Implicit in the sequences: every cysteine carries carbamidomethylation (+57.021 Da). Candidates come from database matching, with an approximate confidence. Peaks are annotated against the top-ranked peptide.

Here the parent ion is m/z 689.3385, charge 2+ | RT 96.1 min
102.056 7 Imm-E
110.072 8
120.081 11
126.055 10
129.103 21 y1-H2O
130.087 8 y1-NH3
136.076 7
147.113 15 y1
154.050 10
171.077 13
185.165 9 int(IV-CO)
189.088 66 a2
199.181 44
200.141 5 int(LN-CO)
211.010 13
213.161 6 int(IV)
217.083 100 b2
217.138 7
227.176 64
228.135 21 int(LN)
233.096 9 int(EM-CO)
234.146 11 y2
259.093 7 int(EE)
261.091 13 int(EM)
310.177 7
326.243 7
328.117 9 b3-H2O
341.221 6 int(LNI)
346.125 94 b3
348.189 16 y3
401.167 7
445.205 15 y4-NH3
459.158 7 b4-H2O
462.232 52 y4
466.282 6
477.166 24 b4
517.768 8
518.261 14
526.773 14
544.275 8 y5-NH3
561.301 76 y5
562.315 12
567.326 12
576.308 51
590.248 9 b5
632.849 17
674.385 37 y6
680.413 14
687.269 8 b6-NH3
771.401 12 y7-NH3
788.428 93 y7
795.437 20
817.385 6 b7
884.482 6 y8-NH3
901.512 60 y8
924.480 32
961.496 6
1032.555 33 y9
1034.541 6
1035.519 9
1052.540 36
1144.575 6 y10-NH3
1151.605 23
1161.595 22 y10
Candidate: SEEMLNIVNNSK (firm)
Elemental formula: C56H96N16O22S; Explained intensity: 65%; Bond coverage: 10 of 11; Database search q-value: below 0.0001; Measured neutral mass: 1376.662 Da; Stretches of unproven order: S1-E2

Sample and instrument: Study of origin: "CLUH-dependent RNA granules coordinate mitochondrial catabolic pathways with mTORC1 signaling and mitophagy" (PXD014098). Organism(s): Mus musculus. The sample: material: primary hepatocytes; genotype: liver-specific Cluh knockout. Protein digestion was performed with trypsin. The instrument in this experiment was Q Exactive; ions were fragmented by HCD.